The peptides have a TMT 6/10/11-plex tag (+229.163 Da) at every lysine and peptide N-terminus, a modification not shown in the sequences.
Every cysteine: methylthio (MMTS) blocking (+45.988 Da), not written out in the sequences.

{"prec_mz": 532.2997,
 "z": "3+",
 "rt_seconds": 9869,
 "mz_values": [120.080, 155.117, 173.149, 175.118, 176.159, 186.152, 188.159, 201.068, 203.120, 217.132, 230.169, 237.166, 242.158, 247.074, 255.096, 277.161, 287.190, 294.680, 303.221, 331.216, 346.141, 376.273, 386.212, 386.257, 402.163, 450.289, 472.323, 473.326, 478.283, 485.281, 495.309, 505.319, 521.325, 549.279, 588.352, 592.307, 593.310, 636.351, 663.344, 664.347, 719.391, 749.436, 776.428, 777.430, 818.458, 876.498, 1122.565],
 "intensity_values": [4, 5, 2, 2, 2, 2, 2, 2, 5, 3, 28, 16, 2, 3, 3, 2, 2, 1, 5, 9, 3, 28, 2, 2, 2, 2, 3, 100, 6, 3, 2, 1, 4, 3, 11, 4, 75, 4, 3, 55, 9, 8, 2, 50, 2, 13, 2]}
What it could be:
1. TFDAIVMDPK - 99%
Intensity explained: 87%; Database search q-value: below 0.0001
Labelled peaks:
- y2+, 473.326
- b3+, 593.310
- b4+, 664.347
- b5+, 777.430
- y1+, 376.273
- cleaved tag, 230.169
- y2++, 237.166
- b6+, 876.498
- y3+, 588.352
- y4+, 719.391
- b1+, 331.216
- a5+, 749.436
- b2+, 478.283
- a1+, 303.221
- a4+, 636.351
- Imm-F, 120.080
- int. MD, 247.074
- int. VMD, 346.141
- a2+, 450.289
- b8+, 1122.565
- y5+, 818.458
- y3++, 294.680

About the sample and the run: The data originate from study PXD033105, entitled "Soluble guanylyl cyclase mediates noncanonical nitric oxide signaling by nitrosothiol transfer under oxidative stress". The study's record names Mus musculus and Rattus norvegicus. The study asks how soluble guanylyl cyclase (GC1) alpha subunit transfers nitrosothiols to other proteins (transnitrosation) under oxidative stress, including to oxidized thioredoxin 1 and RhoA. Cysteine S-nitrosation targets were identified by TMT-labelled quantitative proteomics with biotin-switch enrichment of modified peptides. Proteins were subjected to digestion with trypsin. Instrument: Q Exactive HF.